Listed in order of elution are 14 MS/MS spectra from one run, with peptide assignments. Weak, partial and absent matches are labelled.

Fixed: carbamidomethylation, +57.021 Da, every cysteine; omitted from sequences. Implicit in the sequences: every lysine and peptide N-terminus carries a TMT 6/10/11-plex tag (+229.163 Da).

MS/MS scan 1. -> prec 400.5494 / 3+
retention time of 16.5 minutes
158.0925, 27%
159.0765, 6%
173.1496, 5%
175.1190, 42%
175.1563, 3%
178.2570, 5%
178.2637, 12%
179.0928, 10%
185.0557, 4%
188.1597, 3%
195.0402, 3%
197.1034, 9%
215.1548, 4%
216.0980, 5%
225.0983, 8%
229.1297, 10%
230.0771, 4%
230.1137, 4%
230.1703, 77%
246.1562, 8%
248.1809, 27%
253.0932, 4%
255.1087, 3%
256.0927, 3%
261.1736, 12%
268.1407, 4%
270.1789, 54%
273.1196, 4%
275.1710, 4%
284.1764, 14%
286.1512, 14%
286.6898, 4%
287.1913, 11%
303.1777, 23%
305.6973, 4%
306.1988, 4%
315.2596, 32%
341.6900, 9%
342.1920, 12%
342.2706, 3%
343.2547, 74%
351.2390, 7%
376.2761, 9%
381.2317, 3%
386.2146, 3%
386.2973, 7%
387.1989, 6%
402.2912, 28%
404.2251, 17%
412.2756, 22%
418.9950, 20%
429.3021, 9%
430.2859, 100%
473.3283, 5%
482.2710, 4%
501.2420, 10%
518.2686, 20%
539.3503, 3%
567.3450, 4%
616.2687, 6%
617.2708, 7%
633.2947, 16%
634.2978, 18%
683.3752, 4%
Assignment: LSHDNTGAR
Match confidence: 0.99
Could also be: none in contention
Peaks accounted for: 175.1190 = y1, 246.1562 = y2, 303.1777 = y3, 404.2251 = y4, 518.2686 = y5, 633.2947 = y6, 343.2547 = b1, 430.2859 = b2, 567.3450 = b3, 284.1764 = b3++, 341.6900 = b4++, 158.0925 = y1-NH3, 229.1297 = y2-NH3, 286.1512 = y3-NH3, 386.2146 = y4-H2O, 387.1989 = y4-NH3, 501.2420 = y5-NH3, 616.2687 = y6-NH3, 412.2756 = b2-H2O, 275.1710 = b3-H2O++, 315.2596 = a1, 402.2912 = a2, 539.3503 = a3, 159.0765 = int. TG, 197.1034 = int. SH-CO, 216.0980 = int. NT, 225.0983 = int. SH, 230.0771 = int. DN, 230.1137 = int. TGA, 253.0932 = int. HD, 255.1087 = int. NTG-H2O, 273.1196 = int. NTG, 230.1703 = tag ion

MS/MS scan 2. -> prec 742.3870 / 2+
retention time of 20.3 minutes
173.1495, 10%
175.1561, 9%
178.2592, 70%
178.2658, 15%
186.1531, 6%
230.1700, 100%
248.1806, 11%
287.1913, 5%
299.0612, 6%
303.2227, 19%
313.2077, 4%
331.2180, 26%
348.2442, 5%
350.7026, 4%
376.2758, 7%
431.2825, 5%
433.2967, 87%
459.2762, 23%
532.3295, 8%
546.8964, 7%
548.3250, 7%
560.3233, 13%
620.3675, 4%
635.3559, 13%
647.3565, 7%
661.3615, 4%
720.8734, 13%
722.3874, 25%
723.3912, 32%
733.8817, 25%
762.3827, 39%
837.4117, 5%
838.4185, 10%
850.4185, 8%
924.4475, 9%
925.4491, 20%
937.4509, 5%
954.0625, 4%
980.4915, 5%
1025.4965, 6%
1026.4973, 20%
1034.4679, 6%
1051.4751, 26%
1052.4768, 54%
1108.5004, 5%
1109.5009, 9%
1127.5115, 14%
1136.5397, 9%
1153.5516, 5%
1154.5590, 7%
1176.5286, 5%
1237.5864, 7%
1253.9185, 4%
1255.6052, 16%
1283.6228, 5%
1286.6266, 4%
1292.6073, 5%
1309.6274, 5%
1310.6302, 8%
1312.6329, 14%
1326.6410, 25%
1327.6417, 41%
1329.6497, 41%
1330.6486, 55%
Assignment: TQTSDSSDGK
Match confidence: 0.99
Could also be: none in contention
Peaks accounted for: 376.2758 = y1, 433.2967 = y2, 548.3250 = y3, 635.3559 = y4, 722.3874 = y5, 837.4117 = y6, 924.4475 = y7, 1025.4965 = y8, 1153.5516 = y9, 331.2180 = b1, 459.2762 = b2, 560.3233 = b3, 647.3565 = b4, 762.3827 = b5, 1051.4751 = b8, 1108.5004 = b9, 303.2227 = a1, 431.2825 = a2, 532.3295 = a3, 230.1700 = tag ion, 1154.5590 = y9 iso1

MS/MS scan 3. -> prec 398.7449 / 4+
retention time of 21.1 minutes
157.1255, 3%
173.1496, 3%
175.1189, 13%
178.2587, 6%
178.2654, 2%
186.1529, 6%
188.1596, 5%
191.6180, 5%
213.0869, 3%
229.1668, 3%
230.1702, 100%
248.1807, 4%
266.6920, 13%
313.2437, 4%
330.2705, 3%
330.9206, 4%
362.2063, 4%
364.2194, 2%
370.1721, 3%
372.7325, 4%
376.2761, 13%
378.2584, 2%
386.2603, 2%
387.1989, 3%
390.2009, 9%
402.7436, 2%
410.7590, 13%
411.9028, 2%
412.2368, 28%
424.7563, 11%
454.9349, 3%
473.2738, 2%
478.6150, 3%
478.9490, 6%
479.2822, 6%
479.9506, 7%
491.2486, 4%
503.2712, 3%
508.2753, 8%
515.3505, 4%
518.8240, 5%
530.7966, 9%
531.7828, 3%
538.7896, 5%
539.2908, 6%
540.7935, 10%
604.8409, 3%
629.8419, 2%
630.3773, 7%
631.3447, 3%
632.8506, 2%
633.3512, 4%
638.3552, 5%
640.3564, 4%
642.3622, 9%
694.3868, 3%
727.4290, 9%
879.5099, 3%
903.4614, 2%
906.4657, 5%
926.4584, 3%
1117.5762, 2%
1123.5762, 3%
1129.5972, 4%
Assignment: CTKPDRK
Match confidence: 0.99
Could also be: none in contention
Peaks accounted for: 376.2761 = y1, 266.6920 = y2++, 372.7325 = y4++, 390.2009 = b1, 491.2486 = b2, 424.7563 = b3++, 530.7966 = b5++, 515.3505 = y2-NH3, 630.3773 = y3-NH3, 727.4290 = y4-NH3, 364.2194 = y4-NH3++, 362.2063 = a1, 230.1702 = tag ion

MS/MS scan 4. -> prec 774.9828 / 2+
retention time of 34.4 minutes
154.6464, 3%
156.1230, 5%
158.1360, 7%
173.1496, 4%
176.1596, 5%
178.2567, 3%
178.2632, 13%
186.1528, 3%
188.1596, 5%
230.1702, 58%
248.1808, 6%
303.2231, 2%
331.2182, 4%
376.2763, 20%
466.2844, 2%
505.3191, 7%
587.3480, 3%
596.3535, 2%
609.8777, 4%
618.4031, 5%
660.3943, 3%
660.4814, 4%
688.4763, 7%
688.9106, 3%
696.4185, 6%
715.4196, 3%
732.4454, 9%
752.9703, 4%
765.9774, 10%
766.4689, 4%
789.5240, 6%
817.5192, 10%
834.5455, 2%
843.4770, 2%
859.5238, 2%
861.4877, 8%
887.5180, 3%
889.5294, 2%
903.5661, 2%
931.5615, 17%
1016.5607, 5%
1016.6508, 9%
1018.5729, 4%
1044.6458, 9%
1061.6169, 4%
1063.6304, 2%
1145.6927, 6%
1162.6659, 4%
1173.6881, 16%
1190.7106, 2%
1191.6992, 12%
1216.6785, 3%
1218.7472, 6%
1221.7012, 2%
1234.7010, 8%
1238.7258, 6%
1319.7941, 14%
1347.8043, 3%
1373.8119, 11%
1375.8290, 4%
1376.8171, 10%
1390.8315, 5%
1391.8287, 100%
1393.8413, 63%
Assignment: TKENLEK
Match confidence: 0.99
Could also be: none in contention
Peaks accounted for: 376.2763 = y1, 505.3191 = y2, 618.4031 = y3, 732.4454 = y4, 861.4877 = y5, 1218.7472 = y6, 609.8777 = y6++, 331.2182 = b1, 688.4763 = b2, 817.5192 = b3, 931.5615 = b4, 466.2844 = b4++, 1044.6458 = b5, 1173.6881 = b6, 587.3480 = b6++, 715.4196 = y4-NH3, 843.4770 = y5-H2O, 303.2231 = a1, 660.4814 = a2, 789.5240 = a3, 903.5661 = a4, 1016.6508 = a5, 1145.6927 = a6, 765.9774 = parent-H2O++, 766.4689 = parent-NH3++, 230.1702 = tag ion

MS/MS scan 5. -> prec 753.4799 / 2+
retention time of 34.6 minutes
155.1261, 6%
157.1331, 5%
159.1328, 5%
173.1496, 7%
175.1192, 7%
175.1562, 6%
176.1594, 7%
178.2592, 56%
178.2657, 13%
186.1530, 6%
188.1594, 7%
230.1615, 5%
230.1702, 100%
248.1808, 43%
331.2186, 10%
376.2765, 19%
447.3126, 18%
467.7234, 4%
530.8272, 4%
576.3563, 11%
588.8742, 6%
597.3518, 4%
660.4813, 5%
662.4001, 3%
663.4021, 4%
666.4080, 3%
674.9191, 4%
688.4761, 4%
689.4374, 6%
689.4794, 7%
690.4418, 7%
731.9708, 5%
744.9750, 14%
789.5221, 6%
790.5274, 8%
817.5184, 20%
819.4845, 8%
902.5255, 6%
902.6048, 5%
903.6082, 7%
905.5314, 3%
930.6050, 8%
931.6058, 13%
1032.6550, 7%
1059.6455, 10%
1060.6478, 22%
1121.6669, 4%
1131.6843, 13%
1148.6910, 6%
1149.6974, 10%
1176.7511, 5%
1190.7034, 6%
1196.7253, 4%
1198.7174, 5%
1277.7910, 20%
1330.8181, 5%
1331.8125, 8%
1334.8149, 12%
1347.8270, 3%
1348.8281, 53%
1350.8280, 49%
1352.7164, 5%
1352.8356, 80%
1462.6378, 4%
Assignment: TKEIEAK
Match confidence: 0.99
Could also be: none in contention
Peaks accounted for: 376.2765 = y1, 447.3126 = y2, 576.3563 = y3, 689.4374 = y4, 331.2186 = b1, 688.4761 = b2, 817.5184 = b3, 930.6050 = b4, 1059.6455 = b5, 660.4813 = a2, 789.5221 = a3, 902.6048 = a4, 230.1702 = tag ion

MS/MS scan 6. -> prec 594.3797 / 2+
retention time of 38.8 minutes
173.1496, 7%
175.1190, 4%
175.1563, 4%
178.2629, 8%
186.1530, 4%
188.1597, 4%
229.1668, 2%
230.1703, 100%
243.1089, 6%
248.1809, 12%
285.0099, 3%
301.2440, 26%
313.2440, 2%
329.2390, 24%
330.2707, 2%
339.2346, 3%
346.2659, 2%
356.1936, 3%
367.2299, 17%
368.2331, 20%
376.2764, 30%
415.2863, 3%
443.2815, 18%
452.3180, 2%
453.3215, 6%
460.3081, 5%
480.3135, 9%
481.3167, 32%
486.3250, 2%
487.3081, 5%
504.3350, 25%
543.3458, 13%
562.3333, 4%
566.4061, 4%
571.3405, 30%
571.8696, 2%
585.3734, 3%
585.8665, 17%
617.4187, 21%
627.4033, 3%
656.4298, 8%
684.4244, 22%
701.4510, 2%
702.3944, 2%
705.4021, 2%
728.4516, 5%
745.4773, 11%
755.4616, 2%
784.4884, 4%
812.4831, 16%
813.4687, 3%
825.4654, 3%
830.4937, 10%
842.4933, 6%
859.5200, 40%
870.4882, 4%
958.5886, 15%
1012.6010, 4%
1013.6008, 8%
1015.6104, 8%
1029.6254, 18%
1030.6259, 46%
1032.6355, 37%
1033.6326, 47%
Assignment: VNQAIGK
Match confidence: 0.45
Could also be: VNAQIGK [0.30]; something else [0.25]
Peaks accounted for (first sequence): 376.2764 = y1, 617.4187 = y4, 745.4773 = y5, 859.5200 = y6, 329.2390 = b1, 443.2815 = b2, 571.3405 = b3, 755.4616 = b5, 812.4831 = b6, 728.4516 = y5-NH3, 842.4933 = y6-NH3, 301.2440 = a1, 415.2863 = a2, 543.3458 = a3, 784.4884 = a6, 585.3734 = parent-H2O++, 585.8665 = parent-NH3++, 230.1703 = tag ion

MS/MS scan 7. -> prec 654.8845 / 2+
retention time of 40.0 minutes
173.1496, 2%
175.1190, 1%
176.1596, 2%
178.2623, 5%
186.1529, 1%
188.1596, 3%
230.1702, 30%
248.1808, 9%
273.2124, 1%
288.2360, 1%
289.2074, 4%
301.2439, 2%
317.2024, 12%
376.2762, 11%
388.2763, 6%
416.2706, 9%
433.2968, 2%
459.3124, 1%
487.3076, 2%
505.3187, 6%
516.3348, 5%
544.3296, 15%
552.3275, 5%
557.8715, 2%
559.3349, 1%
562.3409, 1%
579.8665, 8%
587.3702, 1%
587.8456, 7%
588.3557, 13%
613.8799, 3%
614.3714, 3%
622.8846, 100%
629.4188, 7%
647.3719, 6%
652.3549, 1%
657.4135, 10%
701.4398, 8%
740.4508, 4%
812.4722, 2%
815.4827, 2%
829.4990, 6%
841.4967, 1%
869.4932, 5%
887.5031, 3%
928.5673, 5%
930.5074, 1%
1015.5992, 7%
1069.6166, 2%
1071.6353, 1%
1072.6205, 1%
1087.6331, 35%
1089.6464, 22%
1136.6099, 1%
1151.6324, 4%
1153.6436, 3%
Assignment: SVQLM[Oxidation]EK
Match confidence: 0.99
Could also be: none in contention
Peaks accounted for: 376.2762 = y1, 505.3187 = y2, 652.3549 = y3, 317.2024 = b1, 416.2706 = b2, 544.3296 = b3, 657.4135 = b4, 487.3076 = y2-H2O, 588.3557 = y3-CH4SO, 701.4398 = y4-CH4SO, 829.4990 = y5-CH4SO, 928.5673 = y6-CH4SO, 740.4508 = b5-CH4SO, 869.4932 = b6-CH4SO, 289.2074 = a1, 388.2763 = a2, 516.3348 = a3, 629.4188 = a4, 622.8846 = parent-CH4SO++, 230.1702 = tag ion

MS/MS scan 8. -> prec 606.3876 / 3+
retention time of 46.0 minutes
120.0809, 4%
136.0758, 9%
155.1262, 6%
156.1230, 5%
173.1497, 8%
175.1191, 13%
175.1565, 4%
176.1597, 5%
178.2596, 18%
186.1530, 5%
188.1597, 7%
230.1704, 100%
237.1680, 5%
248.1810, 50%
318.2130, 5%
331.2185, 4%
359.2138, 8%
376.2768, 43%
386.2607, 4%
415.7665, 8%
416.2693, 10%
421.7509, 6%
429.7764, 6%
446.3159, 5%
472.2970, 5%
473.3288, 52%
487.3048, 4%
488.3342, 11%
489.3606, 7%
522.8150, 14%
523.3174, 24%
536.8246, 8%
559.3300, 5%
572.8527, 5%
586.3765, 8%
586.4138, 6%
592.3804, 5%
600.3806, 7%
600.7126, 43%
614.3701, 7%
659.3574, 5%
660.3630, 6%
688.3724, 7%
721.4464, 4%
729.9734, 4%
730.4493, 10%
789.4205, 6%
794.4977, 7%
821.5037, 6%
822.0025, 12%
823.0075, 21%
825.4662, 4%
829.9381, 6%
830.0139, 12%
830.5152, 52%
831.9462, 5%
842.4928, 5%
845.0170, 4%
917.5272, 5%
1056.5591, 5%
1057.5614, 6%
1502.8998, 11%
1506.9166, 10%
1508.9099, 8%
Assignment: EIVRDIKEK
Match confidence: 0.95
Could also be: none in contention
Peaks accounted for: 376.2768 = y1, 488.3342 = y4++, 416.2693 = y6+++, 729.9734 = y8++, 359.2138 = b1, 472.2970 = b2, 842.4928 = b5, 421.7509 = b5++, 721.4464 = b8++, 487.3048 = y2-H2O, 825.4662 = b5-NH3, 331.2185 = a1, 600.3806 = parent-H2O+++, 600.7126 = parent-NH3+++, 230.1704 = tag ion

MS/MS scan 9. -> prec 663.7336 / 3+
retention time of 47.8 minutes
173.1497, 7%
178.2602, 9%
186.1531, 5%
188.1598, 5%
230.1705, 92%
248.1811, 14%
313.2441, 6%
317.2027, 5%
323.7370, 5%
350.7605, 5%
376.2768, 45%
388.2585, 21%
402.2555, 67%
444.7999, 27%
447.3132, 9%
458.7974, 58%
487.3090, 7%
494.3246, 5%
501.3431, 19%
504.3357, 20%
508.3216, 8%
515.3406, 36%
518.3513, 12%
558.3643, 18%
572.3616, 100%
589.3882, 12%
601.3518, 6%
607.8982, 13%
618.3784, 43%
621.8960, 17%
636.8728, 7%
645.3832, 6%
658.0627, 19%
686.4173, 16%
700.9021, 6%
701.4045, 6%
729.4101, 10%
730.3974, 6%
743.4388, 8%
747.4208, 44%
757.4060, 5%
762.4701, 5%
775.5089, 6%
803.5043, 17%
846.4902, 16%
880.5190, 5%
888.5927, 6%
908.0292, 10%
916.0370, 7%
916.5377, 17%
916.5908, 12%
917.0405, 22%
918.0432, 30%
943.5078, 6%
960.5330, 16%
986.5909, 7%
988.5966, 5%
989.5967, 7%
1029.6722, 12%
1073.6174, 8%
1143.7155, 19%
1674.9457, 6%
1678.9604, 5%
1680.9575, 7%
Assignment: SKELLNVENQK
Match confidence: 0.90
Could also be: none in contention
Peaks accounted for: 376.2768 = y1, 504.3357 = y2, 618.3784 = y3, 747.4208 = y4, 846.4902 = y5, 960.5330 = y6, 1073.6174 = y7, 317.2027 = b1, 803.5043 = b3, 402.2555 = b3++, 916.5908 = b4, 458.7974 = b4++, 1029.6722 = b5, 515.3406 = b5++, 1143.7155 = b6, 572.3616 = b6++, 621.8960 = b7++, 686.4173 = b8++, 743.4388 = b9++, 487.3090 = y2-NH3, 601.3518 = y3-NH3, 729.4101 = y4-H2O, 730.3974 = y4-NH3, 943.5078 = y6-NH3, 775.5089 = a3, 888.5927 = a4, 658.0627 = parent-NH3+++, 230.1705 = tag ion

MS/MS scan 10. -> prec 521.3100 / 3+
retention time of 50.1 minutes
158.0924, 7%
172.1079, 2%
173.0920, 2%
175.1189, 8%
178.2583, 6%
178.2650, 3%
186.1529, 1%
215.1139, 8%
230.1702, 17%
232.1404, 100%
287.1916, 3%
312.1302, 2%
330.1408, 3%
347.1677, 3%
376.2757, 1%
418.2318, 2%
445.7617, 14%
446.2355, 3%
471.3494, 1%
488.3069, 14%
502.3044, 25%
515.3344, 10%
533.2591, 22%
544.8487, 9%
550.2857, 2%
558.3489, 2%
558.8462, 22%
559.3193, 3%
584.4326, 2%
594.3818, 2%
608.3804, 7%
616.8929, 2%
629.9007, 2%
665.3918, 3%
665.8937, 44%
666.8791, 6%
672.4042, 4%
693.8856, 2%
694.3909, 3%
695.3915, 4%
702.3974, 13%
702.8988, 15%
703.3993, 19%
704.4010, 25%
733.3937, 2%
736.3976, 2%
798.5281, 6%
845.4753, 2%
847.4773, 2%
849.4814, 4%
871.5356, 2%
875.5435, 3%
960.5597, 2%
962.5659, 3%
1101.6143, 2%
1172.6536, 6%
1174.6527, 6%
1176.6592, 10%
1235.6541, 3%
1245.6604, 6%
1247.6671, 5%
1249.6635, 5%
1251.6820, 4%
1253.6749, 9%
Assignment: GMDKLIVDGR
Match confidence: 0.99
Could also be: none in contention
Peaks accounted for: 175.1189 = y1, 232.1404 = y2, 347.1677 = y3, 446.2355 = y4, 559.3193 = y5, 672.4042 = y6, 515.3344 = y7++, 287.1916 = b1, 418.2318 = b2, 533.2591 = b3, 445.7617 = b4++, 502.3044 = b5++, 558.8462 = b6++, 608.3804 = b7++, 665.8937 = b8++, 158.0924 = y1-NH3, 215.1139 = y2-NH3, 330.1408 = y3-NH3, 471.3494 = int. KL, 584.4326 = int. KLI, 230.1702 = tag ion

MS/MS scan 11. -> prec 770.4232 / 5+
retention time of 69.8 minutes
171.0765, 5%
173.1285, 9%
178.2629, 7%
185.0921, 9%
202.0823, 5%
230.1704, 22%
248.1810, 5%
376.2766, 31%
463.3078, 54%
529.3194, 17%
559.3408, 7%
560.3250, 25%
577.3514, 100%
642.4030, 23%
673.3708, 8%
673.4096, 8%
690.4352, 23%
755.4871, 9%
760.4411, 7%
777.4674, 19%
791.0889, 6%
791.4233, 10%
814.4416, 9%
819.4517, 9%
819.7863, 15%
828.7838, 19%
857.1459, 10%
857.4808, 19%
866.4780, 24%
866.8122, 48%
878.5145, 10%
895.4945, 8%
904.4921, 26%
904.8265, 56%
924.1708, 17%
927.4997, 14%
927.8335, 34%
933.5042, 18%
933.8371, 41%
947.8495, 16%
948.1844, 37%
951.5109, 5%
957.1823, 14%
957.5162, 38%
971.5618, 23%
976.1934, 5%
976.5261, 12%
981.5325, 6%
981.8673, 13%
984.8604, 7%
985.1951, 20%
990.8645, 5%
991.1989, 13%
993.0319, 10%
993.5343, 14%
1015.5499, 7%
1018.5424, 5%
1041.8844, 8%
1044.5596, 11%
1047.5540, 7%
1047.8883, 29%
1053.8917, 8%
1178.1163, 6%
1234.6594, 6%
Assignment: GLEILTDMSRPVQLSDRETLLNSATTSLNSK
Match confidence: 0.99
Could also be: none in contention
Peaks accounted for: 376.2766 = y1, 463.3078 = y2, 577.3514 = y3, 690.4352 = y4, 777.4674 = y5, 878.5145 = y6, 529.3194 = b3, 642.4030 = b4, 755.4871 = b5, 971.5618 = b7, 673.3708 = b10++, 993.0319 = b16++, 791.0889 = b19+++, 828.7838 = b20+++, 866.4780 = b21+++, 904.4921 = b22+++, 933.5042 = b23+++, 957.1823 = b24+++, 990.8645 = b25+++, 559.3408 = y3-H2O, 560.3250 = y3-NH3, 673.4096 = y4-NH3, 760.4411 = y5-NH3, 1234.6594 = y10-NH3, 202.0823 = int. NS, 230.1704 = tag ion, 791.4233 = b19+++ iso1, 866.8122 = b21+++ iso1, 904.8265 = b22+++ iso1, 933.8371 = b23+++ iso1, 957.5162 = b24+++ iso1, 991.1989 = b25+++ iso1, 993.5343 = b16++ iso1

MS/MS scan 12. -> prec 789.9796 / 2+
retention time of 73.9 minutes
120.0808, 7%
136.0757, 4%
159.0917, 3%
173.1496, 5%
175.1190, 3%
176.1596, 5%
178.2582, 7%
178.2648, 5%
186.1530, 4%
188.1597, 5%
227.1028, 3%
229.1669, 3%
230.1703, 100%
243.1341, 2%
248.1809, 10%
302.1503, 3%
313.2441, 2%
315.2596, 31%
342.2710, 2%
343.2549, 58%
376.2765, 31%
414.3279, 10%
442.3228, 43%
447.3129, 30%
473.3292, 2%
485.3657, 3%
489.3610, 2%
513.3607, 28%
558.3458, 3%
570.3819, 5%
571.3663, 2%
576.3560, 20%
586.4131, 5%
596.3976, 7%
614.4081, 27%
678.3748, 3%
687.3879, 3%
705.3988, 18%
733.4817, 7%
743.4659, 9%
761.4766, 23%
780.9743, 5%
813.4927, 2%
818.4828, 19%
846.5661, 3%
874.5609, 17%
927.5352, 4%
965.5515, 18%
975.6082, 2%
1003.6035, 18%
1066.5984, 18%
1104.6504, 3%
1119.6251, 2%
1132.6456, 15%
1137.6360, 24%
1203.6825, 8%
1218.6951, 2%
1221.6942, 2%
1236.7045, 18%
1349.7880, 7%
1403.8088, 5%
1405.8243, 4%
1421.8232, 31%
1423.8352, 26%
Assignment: LVATFLEEAK
Match confidence: 0.99
Could also be: none in contention
Peaks accounted for: 376.2765 = y1, 447.3129 = y2, 576.3560 = y3, 705.3988 = y4, 818.4828 = y5, 965.5515 = y6, 1066.5984 = y7, 1137.6360 = y8, 1236.7045 = y9, 343.2549 = b1, 442.3228 = b2, 513.3607 = b3, 614.4081 = b4, 761.4766 = b5, 874.5609 = b6, 1003.6035 = b7, 1132.6456 = b8, 1203.6825 = b9, 558.3458 = y3-H2O, 687.3879 = y4-H2O, 1119.6251 = y8-H2O, 1218.6951 = y9-H2O, 596.3976 = b4-H2O, 743.4659 = b5-H2O, 315.2596 = a1, 414.3279 = a2, 485.3657 = a3, 586.4131 = a4, 733.4817 = a5, 846.5661 = a6, 975.6082 = a7, 1104.6504 = a8, 780.9743 = parent-H2O++, 243.1341 = int. LE, 120.0808 = imm F, 230.1703 = tag ion

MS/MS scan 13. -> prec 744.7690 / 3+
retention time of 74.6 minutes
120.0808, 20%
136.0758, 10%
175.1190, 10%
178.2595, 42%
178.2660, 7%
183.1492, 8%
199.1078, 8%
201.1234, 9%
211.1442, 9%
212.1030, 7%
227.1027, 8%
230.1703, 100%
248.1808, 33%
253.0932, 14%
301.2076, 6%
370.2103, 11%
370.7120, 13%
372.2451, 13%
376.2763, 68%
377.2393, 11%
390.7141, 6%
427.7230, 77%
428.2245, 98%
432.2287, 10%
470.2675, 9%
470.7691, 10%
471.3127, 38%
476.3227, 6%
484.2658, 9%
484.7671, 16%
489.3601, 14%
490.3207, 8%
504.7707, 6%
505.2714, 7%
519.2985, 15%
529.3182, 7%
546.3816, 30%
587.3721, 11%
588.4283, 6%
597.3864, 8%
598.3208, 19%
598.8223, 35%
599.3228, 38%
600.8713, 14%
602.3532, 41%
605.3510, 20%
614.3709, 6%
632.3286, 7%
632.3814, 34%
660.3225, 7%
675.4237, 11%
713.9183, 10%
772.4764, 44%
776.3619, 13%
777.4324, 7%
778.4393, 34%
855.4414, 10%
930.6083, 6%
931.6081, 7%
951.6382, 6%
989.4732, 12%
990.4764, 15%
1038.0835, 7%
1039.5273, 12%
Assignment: FLDTAFDLEAFKK
Match confidence: 0.90
Could also be: none in contention
Peaks accounted for: 376.2763 = y1, 951.6382 = y4, 476.3227 = y4++, 597.3864 = y6++, 377.2393 = b1, 490.3207 = b2, 605.3510 = b3, 777.4324 = b5, 1039.5273 = b7, 120.0808 = imm F, 230.1703 = tag ion
Apparently also in the isolation window: AAVMHDILDMMPEGIK (3+, m/z 743.73): 372.2451 = b2, 471.3127 = b3, 489.3601 = y2, 546.3816 = y3, 602.3532 = b4, 675.4237 = y4, 772.4764 = y5

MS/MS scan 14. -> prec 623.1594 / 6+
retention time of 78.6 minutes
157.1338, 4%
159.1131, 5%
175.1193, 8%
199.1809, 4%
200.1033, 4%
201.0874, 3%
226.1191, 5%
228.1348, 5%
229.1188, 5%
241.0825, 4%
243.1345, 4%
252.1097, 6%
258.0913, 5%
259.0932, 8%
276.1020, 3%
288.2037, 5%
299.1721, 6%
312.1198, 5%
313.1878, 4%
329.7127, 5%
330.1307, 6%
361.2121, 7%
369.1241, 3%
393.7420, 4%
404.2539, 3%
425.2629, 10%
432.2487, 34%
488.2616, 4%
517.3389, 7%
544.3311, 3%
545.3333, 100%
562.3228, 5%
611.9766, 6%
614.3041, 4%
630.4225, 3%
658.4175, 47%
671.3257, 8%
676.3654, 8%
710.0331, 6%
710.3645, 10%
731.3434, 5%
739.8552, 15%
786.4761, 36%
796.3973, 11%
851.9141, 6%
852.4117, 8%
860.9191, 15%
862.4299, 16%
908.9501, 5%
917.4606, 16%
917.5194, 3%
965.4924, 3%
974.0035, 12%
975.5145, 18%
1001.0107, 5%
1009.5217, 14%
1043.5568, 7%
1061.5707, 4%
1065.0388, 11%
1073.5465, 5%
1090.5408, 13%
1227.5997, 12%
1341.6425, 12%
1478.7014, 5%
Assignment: MALIQMGSVEEAVQALIELHNHDLGENHHLR
Match confidence: 0.99
Could also be: none in contention
Peaks accounted for: 175.1193 = y1, 288.2037 = y2, 425.2629 = y3, 562.3228 = y4, 676.3654 = y5, 862.4299 = y7, 975.5145 = y8, 488.2616 = y8++, 1090.5408 = y9, 1227.5997 = y10, 614.3041 = y10++, 1341.6425 = y11, 671.3257 = y11++, 1478.7014 = y12, 739.8552 = y12++, 796.3973 = y13++, 860.9191 = y14++, 917.4606 = y15++, 611.9766 = y15+++, 974.0035 = y16++, 1009.5217 = y17++, 1073.5465 = y18++, 361.2121 = b1, 432.2487 = b2, 545.3333 = b3, 658.4175 = b4, 786.4761 = b5, 917.5194 = b6, 1061.5707 = b8, 731.3434 = y12-NH3++, 851.9141 = y14-H2O++, 852.4117 = y14-NH3++, 908.9501 = y15-NH3++, 965.4924 = y16-NH3++, 1001.0107 = y17-NH3++, 1065.0388 = y18-NH3++, 1043.5568 = b8-H2O, 404.2539 = a2, 517.3389 = a3, 630.4225 = a4, 200.1033 = int. QA, 201.0874 = int. EA, 228.1348 = int. VQ, 229.1188 = int. VE, 241.0825 = int. EE-H2O, 243.1345 = int. IE, 252.1097 = int. HN, 258.0913 = int. MGS-H2O, 259.0932 = int. EE, 276.1020 = int. MGS, 299.1721 = int. AVQ, 312.1198 = int. EEA-H2O, 313.1878 = int. QAL, 330.1307 = int. EEA

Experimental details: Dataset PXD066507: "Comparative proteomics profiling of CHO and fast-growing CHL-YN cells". Source species: Cricetulus griseus. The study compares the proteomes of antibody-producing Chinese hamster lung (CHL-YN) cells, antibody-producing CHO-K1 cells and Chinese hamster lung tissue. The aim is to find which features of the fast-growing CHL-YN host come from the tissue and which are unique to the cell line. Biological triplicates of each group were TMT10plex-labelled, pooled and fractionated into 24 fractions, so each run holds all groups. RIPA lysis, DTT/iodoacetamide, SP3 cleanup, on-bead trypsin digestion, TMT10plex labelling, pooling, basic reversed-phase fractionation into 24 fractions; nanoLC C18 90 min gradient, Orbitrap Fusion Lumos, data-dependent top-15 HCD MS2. Sample details: tmt channels: CHO-K1-IgG cells, CHL-YN-IgG cells, lung tissue (triplicates); fraction: 12. Digestion enzyme: trypsin. Spectra from Orbitrap Fusion Lumos, fragmentation method HCD.